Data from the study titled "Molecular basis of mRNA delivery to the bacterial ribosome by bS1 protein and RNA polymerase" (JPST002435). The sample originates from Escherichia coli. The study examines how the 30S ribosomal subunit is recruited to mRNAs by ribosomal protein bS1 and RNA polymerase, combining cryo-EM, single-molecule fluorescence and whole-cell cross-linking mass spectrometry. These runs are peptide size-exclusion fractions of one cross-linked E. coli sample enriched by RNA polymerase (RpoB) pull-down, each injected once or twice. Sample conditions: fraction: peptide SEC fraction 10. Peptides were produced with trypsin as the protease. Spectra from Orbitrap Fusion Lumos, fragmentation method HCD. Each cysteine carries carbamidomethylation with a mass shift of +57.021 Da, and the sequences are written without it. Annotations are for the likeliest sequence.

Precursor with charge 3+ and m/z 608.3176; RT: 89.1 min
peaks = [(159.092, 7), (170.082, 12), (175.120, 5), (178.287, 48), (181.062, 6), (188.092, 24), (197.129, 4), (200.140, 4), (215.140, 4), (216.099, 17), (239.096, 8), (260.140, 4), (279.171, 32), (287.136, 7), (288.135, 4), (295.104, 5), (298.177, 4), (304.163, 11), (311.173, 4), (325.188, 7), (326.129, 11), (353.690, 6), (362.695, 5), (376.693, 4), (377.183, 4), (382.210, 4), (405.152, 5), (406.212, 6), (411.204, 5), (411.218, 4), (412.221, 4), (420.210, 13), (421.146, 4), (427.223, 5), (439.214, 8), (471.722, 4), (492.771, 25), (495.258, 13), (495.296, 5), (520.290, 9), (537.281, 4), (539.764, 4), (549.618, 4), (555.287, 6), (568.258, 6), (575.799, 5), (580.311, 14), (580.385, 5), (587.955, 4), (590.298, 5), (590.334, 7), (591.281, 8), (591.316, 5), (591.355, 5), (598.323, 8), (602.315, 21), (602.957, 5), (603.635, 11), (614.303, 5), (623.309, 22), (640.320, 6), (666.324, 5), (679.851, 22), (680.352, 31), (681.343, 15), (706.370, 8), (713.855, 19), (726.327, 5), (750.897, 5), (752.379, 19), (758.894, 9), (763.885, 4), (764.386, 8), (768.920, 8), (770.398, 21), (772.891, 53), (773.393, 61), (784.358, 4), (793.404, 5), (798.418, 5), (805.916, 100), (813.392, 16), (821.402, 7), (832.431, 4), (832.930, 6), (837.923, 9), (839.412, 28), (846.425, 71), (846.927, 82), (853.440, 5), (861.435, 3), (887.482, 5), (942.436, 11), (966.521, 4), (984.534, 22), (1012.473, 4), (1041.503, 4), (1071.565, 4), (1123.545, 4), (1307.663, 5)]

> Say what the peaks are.
  279.171 y2+
  887.482 y7+
  984.534 y8+
  492.771 y8++
  1071.565 y9+
  326.129 b3+
  439.214 b4+
  568.258 b5+
  681.343 b6+
  752.379 b7+
  376.693 b7++
  839.412 b8+
  420.210 b8++
  623.309 b12++
  679.851 b13++
  772.891 b14++
  846.425 b15++
  966.521 y8-H2O+
  821.402 b8-H2O+
  411.204 b8-H2O++
  614.303 b12-H2O++
  763.885 b14-H2O++
  411.218 a4+
  602.315 precursor-H2O+++
  520.290 internal-PTAHI
  706.370 internal-PTAHIW
  159.092 imm. W
  680.352 b13++ isotope
  773.393 b14++ isotope
  846.927 b15++ isotope

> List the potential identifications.
MGHIELASPTAHIWFL
Posterior probability: 99%

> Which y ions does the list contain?
y2, y7, y8 and y9.

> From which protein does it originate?
DNA-directed RNA polymerase subunit beta' (rpoC, P0A8T8), residues 102 to 117.